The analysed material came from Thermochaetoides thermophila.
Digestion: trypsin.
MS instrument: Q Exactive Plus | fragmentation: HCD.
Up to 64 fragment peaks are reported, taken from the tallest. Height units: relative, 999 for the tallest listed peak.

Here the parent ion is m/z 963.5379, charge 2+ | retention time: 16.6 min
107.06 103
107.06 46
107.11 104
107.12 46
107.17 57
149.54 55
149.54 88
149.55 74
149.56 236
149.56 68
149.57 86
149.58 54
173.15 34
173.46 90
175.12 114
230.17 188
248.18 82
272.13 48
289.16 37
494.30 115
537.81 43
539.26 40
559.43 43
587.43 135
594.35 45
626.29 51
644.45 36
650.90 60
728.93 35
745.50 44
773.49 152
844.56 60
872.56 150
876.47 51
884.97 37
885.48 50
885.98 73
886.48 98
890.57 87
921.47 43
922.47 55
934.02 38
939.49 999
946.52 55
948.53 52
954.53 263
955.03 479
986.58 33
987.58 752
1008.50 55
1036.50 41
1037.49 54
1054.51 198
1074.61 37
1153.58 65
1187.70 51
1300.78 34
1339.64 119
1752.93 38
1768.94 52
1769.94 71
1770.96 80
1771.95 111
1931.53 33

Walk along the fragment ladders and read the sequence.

From precursor m/z 963.5379 and charge 2+, the neutral mass comes to 1925.061 Da.

y ladder from the C-terminus, baseline water + proton = 19.018:
y1 175.12: +156.10 = R
y2 289.16: +114.04 = N
y4 539.26: +250.10 = a gap consistent with S + Y
y5 626.29: +87.03 = S
y ion 939.49: +313.20 = a gap, left open
y ion 1054.51: +115.02 = a gap consistent with D
y ion 1153.58: +99.07 = V
y ion 1339.64: +186.06 = a gap consistent with W, or A + D, or E + G
The gap from the last y ion to the whole peptide (MH+) is 586.43, which corresponds to K(+229.16) with the terminal +229.16

b ladder (N-terminus first), start = proton (1.007):
b1 587.43: +586.42 = K(+229.16) with the terminal +229.16
b2 644.45: +57.02 = G
b3 773.49: +129.04 = E
b4 872.56: +99.07 = V
b5 987.58: +115.02 = a gap consistent with D
b6 1074.61: +87.03 = S
b7 1187.70: +113.09 = L/I
b8 1300.78: +113.08 = L/I

Partial sequence: [+229.1629]-K[+229.1629]GEV(115.02 Da)SLLS(250.10 Da)NR. I and L are not distinguished.

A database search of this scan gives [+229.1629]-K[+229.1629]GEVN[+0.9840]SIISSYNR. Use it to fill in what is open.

115.02: N[+0.9840], 115.027 by calculation
250.10: SY, 250.095 by calculation
Calculated mass 1925.062 Da; observed 1925.061 Da.

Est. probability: 99%
Annotation: [(175.12, "y1"), (289.16, "y2"), (539.26, "y4"), (626.29, "y5"), (939.49, "y8"), (1054.51, "y9"), (1153.58, "y10"), (1339.64, "y12"), (587.43, "b1"), (644.45, "b2"), (773.49, "b3"), (872.56, "b4"), (987.58, "b5"), (1074.61, "b6"), (537.81, "b6^2"), (1187.70, "b7"), (594.35, "b7^2"), (1300.78, "b8"), (650.90, "b8^2"), (876.47, "b12^2"), (272.13, "y2-17"), (921.47, "y8-18"), (922.47, "y8-17"), (1036.50, "y9-18"), (1037.49, "y9-17"), (728.93, "b10-18^2"), (559.43, "a1"), (745.50, "a3"), (844.56, "a4"), (954.53, "p-18^2"), (955.03, "p-17^2"), (230.17, "intact tag")]